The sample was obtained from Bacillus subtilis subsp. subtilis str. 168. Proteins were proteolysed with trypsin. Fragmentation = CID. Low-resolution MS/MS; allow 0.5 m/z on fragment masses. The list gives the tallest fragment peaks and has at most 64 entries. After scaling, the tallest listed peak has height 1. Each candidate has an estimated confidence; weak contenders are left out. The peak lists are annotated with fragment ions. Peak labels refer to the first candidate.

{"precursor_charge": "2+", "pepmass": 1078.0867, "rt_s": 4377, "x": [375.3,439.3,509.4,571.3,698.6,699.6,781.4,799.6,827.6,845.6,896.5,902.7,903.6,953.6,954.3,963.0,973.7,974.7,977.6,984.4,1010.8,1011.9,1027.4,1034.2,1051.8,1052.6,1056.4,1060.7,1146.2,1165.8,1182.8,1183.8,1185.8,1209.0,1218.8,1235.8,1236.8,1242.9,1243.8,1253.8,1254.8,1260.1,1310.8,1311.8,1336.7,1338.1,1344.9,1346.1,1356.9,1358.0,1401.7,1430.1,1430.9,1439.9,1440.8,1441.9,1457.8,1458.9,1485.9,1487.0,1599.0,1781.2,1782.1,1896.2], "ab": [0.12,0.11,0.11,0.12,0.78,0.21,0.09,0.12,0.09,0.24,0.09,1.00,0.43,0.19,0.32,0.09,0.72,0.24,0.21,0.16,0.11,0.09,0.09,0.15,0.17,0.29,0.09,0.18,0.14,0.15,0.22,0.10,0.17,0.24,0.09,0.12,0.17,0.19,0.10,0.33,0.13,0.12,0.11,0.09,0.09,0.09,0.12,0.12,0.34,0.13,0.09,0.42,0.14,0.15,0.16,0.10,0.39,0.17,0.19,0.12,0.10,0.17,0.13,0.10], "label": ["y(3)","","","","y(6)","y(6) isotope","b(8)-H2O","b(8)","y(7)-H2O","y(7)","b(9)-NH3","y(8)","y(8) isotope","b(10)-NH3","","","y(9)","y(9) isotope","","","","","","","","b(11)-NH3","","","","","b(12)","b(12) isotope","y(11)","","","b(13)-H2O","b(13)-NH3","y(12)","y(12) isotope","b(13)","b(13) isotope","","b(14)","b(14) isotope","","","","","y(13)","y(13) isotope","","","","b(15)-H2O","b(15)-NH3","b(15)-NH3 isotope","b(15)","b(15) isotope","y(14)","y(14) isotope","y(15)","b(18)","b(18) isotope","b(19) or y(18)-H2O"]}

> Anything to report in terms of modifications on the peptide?
No modifications to list.

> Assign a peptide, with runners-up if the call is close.
AGLEDALENGVLAGFPLIDIK (almost certain, 99%)

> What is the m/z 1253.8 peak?
m/z 1253.8 is identified as b(13), representing the first 13 residues (AGLEDALENGVLA), charge 1+.

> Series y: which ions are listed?
y3, y6, y7, y8, y9, y11, y12, y13, y14 and y15.

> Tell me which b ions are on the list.
b8, b12, b13, b14, b15 and b18.